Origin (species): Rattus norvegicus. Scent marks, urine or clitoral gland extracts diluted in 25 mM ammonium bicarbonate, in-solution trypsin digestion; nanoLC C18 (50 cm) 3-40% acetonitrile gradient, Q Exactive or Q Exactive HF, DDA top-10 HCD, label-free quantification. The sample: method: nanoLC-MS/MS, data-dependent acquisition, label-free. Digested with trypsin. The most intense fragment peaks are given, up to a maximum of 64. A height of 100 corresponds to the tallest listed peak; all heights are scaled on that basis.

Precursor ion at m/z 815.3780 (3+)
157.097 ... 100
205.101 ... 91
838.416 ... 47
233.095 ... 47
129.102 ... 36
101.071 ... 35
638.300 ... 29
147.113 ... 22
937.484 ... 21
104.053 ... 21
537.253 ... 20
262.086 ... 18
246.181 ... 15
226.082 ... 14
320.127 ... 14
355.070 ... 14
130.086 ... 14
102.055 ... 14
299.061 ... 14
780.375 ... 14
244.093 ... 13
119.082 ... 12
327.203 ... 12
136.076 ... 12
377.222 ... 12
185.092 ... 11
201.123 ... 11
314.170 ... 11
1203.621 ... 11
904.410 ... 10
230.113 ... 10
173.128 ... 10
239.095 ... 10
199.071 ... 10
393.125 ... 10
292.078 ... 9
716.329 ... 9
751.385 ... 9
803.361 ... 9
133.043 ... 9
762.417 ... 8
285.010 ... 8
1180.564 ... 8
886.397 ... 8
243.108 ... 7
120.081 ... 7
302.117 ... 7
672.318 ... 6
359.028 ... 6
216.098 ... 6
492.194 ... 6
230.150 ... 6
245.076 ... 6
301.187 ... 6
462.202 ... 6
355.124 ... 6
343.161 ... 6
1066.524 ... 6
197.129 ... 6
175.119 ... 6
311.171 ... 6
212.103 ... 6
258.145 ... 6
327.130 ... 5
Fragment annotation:
mz,ion
101.071,imm. Q
102.055,imm. E
104.053,imm. M
129.102,y1-H2O
130.086,y1-NH3
133.043,imm. C(cam)
147.113,y1
157.097,internal SP-CO
173.128,internal SI-CO
185.092,internal SP
201.123,internal SI
205.101,a2
212.103,internal TQ-H2O
216.098,internal NE-CO
226.082,internal NE-H2O
230.113,internal TQ
230.150,internal TK
233.095,b2
243.108,internal QN
244.093,internal NE
246.181,y2
258.145,internal KE
262.086,internal TC[+57.0215]
292.078,internal C[+57.0215]M
302.117,b3-H2O
320.127,b3
327.203,internal PTK
343.161,internal NEV
377.222,y3
393.125,internal TC[+57.0215]M
462.202,internal SITC[+57.0215]
492.194,internal TC[+57.0215]MV
537.253,y4
638.300,y5
716.329,internal PTKEEM
751.385,y6
838.416,y7
886.397,b8-H2O
904.410,b8
937.484,y8
1066.524,y9
1180.564,y10
Candidate: TMSPTKEEMTQNEVSITC[+57.0215]MVK
Confidence in the match: 0.99
Molecular formula: C99H170N26O37S4; Precursor error: +0.8 ppm; Matched intensity: 80%; Bond coverage: 13 of 20; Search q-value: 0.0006; Measured neutral mass: 2443.112 Da; Peptide ends: one end was not made by the enzyme